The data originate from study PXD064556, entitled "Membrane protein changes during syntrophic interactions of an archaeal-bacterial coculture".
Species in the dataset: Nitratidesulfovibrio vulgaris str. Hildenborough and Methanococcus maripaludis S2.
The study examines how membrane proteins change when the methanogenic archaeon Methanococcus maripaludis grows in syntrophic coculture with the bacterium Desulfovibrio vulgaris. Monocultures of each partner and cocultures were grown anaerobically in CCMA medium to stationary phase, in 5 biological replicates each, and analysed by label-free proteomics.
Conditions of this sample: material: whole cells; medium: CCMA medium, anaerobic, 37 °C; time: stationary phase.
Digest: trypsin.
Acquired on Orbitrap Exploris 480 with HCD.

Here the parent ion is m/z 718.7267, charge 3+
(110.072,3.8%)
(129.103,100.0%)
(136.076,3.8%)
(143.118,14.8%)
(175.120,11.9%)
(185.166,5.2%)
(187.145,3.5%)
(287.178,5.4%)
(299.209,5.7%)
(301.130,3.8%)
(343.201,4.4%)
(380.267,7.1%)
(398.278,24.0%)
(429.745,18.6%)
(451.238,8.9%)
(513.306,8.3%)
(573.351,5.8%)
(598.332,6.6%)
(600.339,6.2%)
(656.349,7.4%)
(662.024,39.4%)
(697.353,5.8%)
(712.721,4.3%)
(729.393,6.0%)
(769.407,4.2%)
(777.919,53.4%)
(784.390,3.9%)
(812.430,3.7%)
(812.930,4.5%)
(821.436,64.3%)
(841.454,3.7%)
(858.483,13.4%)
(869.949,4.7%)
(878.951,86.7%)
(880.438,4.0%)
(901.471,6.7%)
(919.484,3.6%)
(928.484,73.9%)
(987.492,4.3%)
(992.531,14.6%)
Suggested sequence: GIKVDSPGSIGGIDGLDRIER (prob. 0.99)
Calculated mass: 2153.1440 Da
Bond coverage: 9 of 20
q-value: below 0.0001
From protein: UvrABC system protein A (uvrA, Q72AK5)
Residues: 674-694
Ion assignments:
(110.072,3.8%) unassigned
(129.103,100.0%) unassigned
(136.076,3.8%) unassigned
(143.118,14.8%) a2
(175.120,11.9%) y1
(185.166,5.2%) unassigned
(187.145,3.5%) unassigned
(287.178,5.4%) y4++
(299.209,5.7%) b3
(301.130,3.8%) unassigned
(343.201,4.4%) int(KVD)
(380.267,7.1%) b4-H2O
(398.278,24.0%) b4
(429.745,18.6%) y7++
(451.238,8.9%) unassigned
(513.306,8.3%) b5
(573.351,5.8%) y4
(598.332,6.6%) unassigned
(600.339,6.2%) b6
(656.349,7.4%) unassigned
(662.024,39.4%) y19+++
(697.353,5.8%) unassigned
(712.721,4.3%) p-H2O+++
(729.393,6.0%) y14++
(769.407,4.2%) y15-NH3++
(777.919,53.4%) y15++
(784.390,3.9%) unassigned
(812.430,3.7%) y16-H2O++
(812.930,4.5%) y16-NH3++
(821.436,64.3%) y16++
(841.454,3.7%) unassigned
(858.483,13.4%) y7
(869.949,4.7%) y17-H2O++
(878.951,86.7%) y17++
(880.438,4.0%) unassigned
(901.471,6.7%) unassigned
(919.484,3.6%) y18-H2O++
(928.484,73.9%) y18++
(987.492,4.3%) unassigned
(992.531,14.6%) y19++